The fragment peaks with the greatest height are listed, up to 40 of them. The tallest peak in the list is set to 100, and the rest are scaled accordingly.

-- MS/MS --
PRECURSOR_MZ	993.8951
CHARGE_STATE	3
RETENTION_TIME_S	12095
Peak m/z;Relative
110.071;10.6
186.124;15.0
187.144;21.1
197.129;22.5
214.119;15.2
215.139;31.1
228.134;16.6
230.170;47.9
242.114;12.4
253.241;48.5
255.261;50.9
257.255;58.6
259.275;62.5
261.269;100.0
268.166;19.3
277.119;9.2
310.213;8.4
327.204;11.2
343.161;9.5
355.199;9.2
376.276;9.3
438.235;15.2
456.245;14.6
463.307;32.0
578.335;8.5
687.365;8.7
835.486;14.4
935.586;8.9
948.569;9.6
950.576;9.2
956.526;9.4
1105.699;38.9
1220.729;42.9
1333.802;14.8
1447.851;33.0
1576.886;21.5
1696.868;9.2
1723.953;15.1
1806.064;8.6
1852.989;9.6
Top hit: ITASTLNVITLEFENLDIGK(tmt)DSK(tmt) (0.99)
Modifications: a TMT 6/10/11-plex tag on K20 and a TMT 6/10/11-plex tag on K23
Calculated monoisotopic mass: 2978.6582 Da
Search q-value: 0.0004
Order not fixed by the main ion series: I1-T2, A3-L11, I18-G19
Identified fragments: cleaved tag at 230.170; y7 at 1220.729; y6 at 1105.699; y9 at 1447.851; y2 at 463.307; b2 at 215.139; b2-H2O at 197.129; y10 at 1576.886; a2 at 187.144; b3-H2O at 268.166; y11 at 1723.953; y8 at 1333.802; b5-H2O at 456.245; internal LNV at 327.204; y12 at 1852.989; internal NLD at 343.161; y1 at 376.276; b4-H2O at 355.199; y4 at 935.586; y3 at 578.335

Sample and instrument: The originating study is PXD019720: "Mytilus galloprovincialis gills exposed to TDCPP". Sample source (organism): Mytilus galloprovincialis. Conditions of this sample: run type: fraction series; material: gills; mixed conditions: control, solvent control (acetone) and TDCPP 10 µg/L at 7 and 28 days; extract: high pH reversed-phase peptide fraction; fraction: fraction 5. Proteins were cut into peptides with trypsin. Data acquired on LTQ Orbitrap Elite.